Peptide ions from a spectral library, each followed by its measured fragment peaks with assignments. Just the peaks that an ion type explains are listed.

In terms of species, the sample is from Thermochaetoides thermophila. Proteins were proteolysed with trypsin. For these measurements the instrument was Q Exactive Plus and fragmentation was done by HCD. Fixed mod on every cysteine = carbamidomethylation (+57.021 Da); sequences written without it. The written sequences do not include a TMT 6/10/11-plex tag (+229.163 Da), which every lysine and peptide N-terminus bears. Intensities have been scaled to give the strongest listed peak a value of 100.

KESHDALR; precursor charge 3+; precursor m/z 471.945
    110.071 : 14 <immonium H>
    112.087 : 6 <immonium R-NH3>
    158.092 : 6 <y1-NH3>
    175.118 : 54 <y1>
    230.170 : 27 <cleaved tag>
    271.176 : 4 <y2-NH3>
    294.217 : 4 <b1++>
    358.738 : 14 <b2++>
    359.239 : 56 <y3>
    402.254 : 7 <b3++>
    465.941 : 7 <parent-H2O+++>
    474.266 : 8 <y4>
    519.294 : 4 <b5-H2O++>
    528.296 : 100 <b5++>
    563.815 : 41 <b6++>
    611.322 : 7 <y5>
    620.351 : 16 <b7++>
    698.356 : 12 <y6>
    827.399 : 10 <y7>
Reliability: firm